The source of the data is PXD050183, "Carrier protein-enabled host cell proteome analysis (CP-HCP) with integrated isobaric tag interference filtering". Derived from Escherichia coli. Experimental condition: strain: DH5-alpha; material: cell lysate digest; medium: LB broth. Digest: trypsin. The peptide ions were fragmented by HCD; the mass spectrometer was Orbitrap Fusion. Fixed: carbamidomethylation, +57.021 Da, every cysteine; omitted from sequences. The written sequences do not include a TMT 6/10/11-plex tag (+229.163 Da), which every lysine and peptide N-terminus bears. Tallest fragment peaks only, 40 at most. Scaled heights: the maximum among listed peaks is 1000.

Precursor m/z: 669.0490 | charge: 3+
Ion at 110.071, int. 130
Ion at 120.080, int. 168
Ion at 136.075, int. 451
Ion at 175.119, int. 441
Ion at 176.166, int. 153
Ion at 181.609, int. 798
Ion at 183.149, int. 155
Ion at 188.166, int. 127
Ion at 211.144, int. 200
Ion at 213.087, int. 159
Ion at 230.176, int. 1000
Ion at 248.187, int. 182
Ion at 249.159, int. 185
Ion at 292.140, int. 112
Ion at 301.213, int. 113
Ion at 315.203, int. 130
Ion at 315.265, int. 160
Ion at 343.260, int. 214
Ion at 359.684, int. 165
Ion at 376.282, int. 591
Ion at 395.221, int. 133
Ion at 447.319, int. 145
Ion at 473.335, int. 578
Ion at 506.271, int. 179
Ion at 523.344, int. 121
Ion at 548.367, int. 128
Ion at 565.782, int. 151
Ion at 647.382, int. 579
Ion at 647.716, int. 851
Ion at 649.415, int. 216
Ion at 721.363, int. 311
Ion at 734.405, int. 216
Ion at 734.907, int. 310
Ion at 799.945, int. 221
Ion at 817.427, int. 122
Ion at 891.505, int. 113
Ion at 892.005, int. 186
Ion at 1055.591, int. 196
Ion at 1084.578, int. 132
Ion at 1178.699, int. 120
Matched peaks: 376.282 (y1) | 447.319 (y2) | 548.367 (y3) | 649.415 (y4) | 359.684 (b4++) | 817.427 (b5) | 565.782 (b8++) | 110.071 (immonium H) | 136.075 (immonium Y)
Sequence: MHYGVTPDLLTTAK
P(correct): 99%
Next best: none in contention
Formula: C85[13C]8H151N19[15N]2O25S
Theoretical neutral mass: 2004.1120 Da
Bond coverage: 7 of 13
From protein: Succinylornithine transaminase (astC, Q8X598)
Location: 239-252
Organism: Escherichia coli
Specificity: one end was not made by the enzyme
Order not shown by the fragments: M1-G4, T6-D8